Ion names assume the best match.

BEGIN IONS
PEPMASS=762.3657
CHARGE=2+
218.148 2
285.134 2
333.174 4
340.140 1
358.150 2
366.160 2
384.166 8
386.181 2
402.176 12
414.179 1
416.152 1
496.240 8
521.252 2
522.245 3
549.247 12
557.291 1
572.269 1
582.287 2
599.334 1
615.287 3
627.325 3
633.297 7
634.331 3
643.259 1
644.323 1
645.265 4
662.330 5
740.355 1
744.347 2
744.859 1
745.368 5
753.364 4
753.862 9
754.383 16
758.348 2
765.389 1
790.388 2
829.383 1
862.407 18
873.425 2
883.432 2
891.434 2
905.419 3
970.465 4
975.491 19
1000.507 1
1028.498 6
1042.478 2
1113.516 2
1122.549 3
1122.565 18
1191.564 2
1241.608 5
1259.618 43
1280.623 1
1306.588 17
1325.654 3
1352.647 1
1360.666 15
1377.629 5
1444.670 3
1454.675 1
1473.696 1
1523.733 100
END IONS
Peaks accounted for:
* 218.148 = y2
* 285.134 = internal HF
* 333.174 = y3
* 384.166 = b3-H2O
* 386.181 = internal THF
* 402.176 = b3
* 496.240 = y4
* 521.252 = a4
* 549.247 = b4
* 615.287 = y5-H2O
* 633.297 = y5
* 634.331 = a5
* 644.323 = b5-H2O
* 662.330 = b5
* 745.368 = b6-H2O
* 753.364 = precursor-H2O^2+
* 753.862 = precursor-NH3^2+
* 862.407 = y7
* 873.425 = b7-H2O
* 891.434 = b7
* 975.491 = y8
* 1000.507 = a8
* 1028.498 = b8
* 1122.565 = y9
* 1191.564 = b9
* 1241.608 = y10-H2O
* 1259.618 = y10
* 1306.588 = b10
* 1360.666 = y11
* 1377.629 = b11
* 1523.733 = precursor
Proposed peptides: {"YTHFLTQHYDAK": "confident"}
Mods: none
Monoisotopic mass: 1522.7205 Da
Precursor error: -2.4 ppm
Share of listed intensity explained: 81%
From protein: Angiogenin (ANG, P03950)
Residues whose order the peaks leave open: T6-Q7

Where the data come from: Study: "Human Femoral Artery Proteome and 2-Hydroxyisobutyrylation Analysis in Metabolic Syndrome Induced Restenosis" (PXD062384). The sample was taken from Homo sapiens. Cleavage enzyme: trypsin. The data come from timsTOF Pro. The software merged each recognised isotope cluster into one peak at charge 1.